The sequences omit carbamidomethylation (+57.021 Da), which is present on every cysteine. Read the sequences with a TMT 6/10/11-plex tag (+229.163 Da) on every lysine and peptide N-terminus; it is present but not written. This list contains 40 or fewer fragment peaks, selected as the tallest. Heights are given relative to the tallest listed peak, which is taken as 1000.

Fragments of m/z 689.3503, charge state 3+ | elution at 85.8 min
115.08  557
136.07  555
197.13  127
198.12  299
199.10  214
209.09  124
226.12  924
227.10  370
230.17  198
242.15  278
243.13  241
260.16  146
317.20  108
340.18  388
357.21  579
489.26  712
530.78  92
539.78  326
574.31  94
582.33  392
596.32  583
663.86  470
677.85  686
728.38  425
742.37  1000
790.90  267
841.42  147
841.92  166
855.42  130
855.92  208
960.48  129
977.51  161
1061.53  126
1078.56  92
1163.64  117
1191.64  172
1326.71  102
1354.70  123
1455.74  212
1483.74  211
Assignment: SFLREDTLYEPEPQI [almost certain, 99%]
Molecular formula: C91[13C]4H145N20[15N]O30; Calculated mass: 2065.0571 Da; Error: -13.5 ppm; Intensity explained: 80%; Bonds covered: 9 of 14; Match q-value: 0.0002; Protein match: Inositol polyphosphate 5-phosphatase K (Inpp5k, Q8C5L6)
Labelled peaks:
mz,ion
260.16,y2
357.21,y3
317.20,b1
977.51,b6
489.26,b6 2+
1078.56,b7
539.78,b7 2+
1191.64,b8
596.32,b8 2+
1354.70,b9
677.85,b9 2+
1483.74,b10
742.37,b10 2+
790.90,b11 2+
855.42,b12 2+
242.15,y2-H2O
243.13,y2-NH3
340.18,y3-NH3
960.48,b6-NH3
1061.53,b7-NH3
530.78,b7-H2O 2+
1163.64,a8
1455.74,a10
198.12,int(PQ-CO)
199.10,int(EP-CO)
209.09,int(EP-H2O)
226.12,int(PQ)
227.10,int(EP)
136.07,Imm-Y
230.17,tag ion
855.92,b12 2+ isotope

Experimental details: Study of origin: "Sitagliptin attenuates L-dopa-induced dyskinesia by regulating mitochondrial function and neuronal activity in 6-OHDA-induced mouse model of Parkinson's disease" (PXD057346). Source organism: Mus musculus. Sample details: run type: fraction series; material: striatum; mixed conditions: vehicle + L-dopa and sitagliptin + L-dopa; fraction: fraction 09. Proteins were proteolysed with trypsin. Acquired on Orbitrap Exploris 240 with HCD.